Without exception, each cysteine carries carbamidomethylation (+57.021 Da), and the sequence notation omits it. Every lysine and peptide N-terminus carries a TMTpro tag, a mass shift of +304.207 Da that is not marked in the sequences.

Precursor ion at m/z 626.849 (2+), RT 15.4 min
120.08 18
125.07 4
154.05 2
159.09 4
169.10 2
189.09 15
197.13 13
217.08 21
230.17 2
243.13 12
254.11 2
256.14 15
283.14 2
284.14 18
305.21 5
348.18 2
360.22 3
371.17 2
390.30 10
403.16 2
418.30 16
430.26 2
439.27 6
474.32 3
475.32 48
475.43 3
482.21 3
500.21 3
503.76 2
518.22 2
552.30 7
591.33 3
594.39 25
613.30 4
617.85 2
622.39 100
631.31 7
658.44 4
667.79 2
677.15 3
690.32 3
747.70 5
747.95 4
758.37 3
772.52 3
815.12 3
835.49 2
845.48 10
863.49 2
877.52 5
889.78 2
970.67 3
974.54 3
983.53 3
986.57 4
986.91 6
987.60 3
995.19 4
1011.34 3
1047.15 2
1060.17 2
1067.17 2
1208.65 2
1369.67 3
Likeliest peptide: IGFPWSEI (0.80)
Peak identities: 120.08: imm(F), 159.09: imm(W), 189.09: internal-SE-CO, 217.08: internal-SE, 243.13: y2-H2O, 256.14: internal-PW-CO, 284.14: internal-PW, 305.21: cleaved tag, 348.18: y3, 371.17: internal-PWS, 390.30: a1, 403.16: internal-WSE, 418.30: b1, 475.32: b2, 500.21: internal-PWSE, 594.39: a3, 613.30: y5-H2O, 617.85: precursor-H2O(2+), 622.39: b3, 631.31: y5, 974.54: b6-H2O

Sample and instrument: The sample analysed here came from Homo sapiens. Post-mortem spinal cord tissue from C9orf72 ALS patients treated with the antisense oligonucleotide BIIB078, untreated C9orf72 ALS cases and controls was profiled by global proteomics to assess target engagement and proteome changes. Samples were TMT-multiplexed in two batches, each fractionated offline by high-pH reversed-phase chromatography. Conditions of this sample: run type: fraction series; material: spinal cord tissue; extract: high-pH reversed-phase peptide fraction; fraction: 06. For digestion, trypsin was used. Spectra were acquired by HCD fragmentation; the instrument was Orbitrap Astral.